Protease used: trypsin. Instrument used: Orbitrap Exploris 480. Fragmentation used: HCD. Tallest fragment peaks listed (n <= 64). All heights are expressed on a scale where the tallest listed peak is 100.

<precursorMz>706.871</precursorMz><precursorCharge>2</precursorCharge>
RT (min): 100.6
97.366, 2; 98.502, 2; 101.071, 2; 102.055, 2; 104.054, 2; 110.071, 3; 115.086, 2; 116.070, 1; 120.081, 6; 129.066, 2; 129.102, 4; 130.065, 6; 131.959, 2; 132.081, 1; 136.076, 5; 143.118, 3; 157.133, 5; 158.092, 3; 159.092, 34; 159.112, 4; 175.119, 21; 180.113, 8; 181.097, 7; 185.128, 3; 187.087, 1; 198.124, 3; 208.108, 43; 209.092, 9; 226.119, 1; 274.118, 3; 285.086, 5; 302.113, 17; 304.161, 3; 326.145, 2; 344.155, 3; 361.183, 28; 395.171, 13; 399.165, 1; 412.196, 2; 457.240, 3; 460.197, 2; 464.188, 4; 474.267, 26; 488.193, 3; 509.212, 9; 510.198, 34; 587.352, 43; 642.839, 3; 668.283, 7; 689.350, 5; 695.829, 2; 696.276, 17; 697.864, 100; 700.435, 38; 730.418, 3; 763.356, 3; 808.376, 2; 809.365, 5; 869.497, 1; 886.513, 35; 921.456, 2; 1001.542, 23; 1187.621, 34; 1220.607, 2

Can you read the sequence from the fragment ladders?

The precursor at m/z 706.871 with charge 2+ has a neutral mass of 1411.727 Da.

The y ions, taken from the C-terminus, build up from water plus a proton (19.018):
y1 175.119: +156.101 = R
y2 304.161: +129.042 = E
y3 361.183: +57.022 = G
y4 474.267: +113.084 = L/I
y5 587.352: +113.085 = L/I
y6 700.435: +113.083 = L/I
y7 886.513: +186.078 = W
y8 1001.542: +115.029 = D
y9 1187.621: +186.079 = W
Last y ion to whole peptide (MH+): 225.11 = a gap, perhaps P + Q

b series, N-terminal end first, starting from the mass of a proton (1.007):
b2 226.119: +225.112 = a gap, perhaps P + Q
b3 412.196: +186.077 = W

Putting the steps together: {225.112}WDWLLLGER. This is not a full sequence. I and L are not distinguished.

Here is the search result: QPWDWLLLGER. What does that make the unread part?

225.112: QP, 225.111 by calculation
Total: 1411.725 Da calculated, 1411.727 Da from the precursor.

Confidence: 0.99
Fragment matches: 101.071: a(1), 102.055: imm. E, 158.092: y(1)-NH3, 159.092: imm. W, 175.119: y(1), 198.124: a(2), 208.108: b(2)-H2O, 209.092: b(2)-NH3, 226.119: b(2), 274.118: internal-WD-CO, 302.113: internal-WD, 304.161: y(2), 344.155: y(3)-NH3, 361.183: y(3), 395.171: b(3)-NH3, 399.165: internal-PWD, 412.196: b(3), 457.240: y(4)-NH3, 474.267: y(4), 488.193: internal-WDW, 509.212: b(4)-H2O, 510.198: b(4)-NH3, 587.352: y(5), 642.839: y(10)++, 696.276: b(5)-NH3, 697.864: prec-H2O++, 700.435: y(6), 808.376: b(6)-H2O, 809.365: b(6)-NH3, 886.513: y(7), 921.456: b(7)-H2O, 1001.542: y(8), 1187.621: y(9), 1220.607: b(10)-H2O